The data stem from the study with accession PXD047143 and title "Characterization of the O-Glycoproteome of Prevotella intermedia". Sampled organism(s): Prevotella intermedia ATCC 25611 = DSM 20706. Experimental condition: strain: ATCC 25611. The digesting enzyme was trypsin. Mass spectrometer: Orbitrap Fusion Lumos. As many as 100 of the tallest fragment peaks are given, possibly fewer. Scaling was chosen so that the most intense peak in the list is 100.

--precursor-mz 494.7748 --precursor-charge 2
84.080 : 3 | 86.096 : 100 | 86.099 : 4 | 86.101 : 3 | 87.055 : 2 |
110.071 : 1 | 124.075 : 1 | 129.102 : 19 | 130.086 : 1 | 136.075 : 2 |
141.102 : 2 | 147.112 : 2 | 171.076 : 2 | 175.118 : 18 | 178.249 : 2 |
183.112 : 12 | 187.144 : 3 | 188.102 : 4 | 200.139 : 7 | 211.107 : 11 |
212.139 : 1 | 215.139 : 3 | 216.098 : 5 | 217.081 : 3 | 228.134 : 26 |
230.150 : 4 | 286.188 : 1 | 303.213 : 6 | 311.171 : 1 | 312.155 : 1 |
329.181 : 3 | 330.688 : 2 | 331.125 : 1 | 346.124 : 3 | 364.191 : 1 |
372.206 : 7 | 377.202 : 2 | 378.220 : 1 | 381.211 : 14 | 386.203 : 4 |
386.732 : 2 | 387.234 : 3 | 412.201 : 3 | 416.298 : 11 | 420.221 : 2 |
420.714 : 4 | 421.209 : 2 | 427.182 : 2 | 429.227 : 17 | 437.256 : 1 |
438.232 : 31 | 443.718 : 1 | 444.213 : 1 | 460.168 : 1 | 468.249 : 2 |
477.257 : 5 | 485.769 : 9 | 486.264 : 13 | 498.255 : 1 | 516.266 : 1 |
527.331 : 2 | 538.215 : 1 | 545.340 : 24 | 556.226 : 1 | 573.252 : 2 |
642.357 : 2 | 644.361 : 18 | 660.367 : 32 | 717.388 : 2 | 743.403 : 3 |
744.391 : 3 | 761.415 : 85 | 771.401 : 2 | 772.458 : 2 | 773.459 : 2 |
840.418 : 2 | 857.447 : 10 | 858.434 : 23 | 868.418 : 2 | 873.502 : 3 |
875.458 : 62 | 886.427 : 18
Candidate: INTDEIKR (confident, 99%)
Modifications: none; Calculated monoisotopic mass: 987.5349 Da; Error: +0.1 ppm; Cleavages seen: 7 of 7; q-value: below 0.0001; Measured neutral mass: 987.535 Da; Order taken from the database: none
Identified fragments: 84.080 -> imm. K-NH3, 86.096 -> imm. L/I, 87.055 -> imm. N, 175.118 -> y1, 188.102 -> internal NT-CO, 200.139 -> a2, 211.107 -> b2-NH3, 216.098 -> internal NT, 217.081 -> internal TD, 228.134 -> b2, 286.188 -> y2-NH3, 303.213 -> y2, 311.171 -> b3-H2O, 312.155 -> b3-NH3, 329.181 -> b3, 330.688 -> y5²⁺, 331.125 -> internal NTD, 346.124 -> internal TDE, 372.206 -> y6-H2O²⁺, 381.211 -> y6²⁺, 416.298 -> y3, 427.182 -> b4-NH3, 429.227 -> y7-H2O²⁺, 438.232 -> y7²⁺, 444.213 -> b4, 460.168 -> internal NTDE, 485.769 -> precursor-H2O²⁺, 486.264 -> precursor-NH3²⁺, 527.331 -> y4-H2O, 545.340 -> y4, 556.226 -> b5-NH3, 573.252 -> b5, 642.357 -> y5-H2O, 660.367 -> y5, 743.403 -> y6-H2O, 744.391 -> y6-NH3, 761.415 -> y6, 857.447 -> y7-H2O, 858.434 -> y7-NH3, 875.458 -> y7
Probable co-eluting peptide: ITKPGLTEK/2 at m/z 493.80, with 147.112 -> y1, 215.139 -> b2, 377.202 -> y3, 644.361 -> y6, 772.458 -> y7, 873.502 -> y8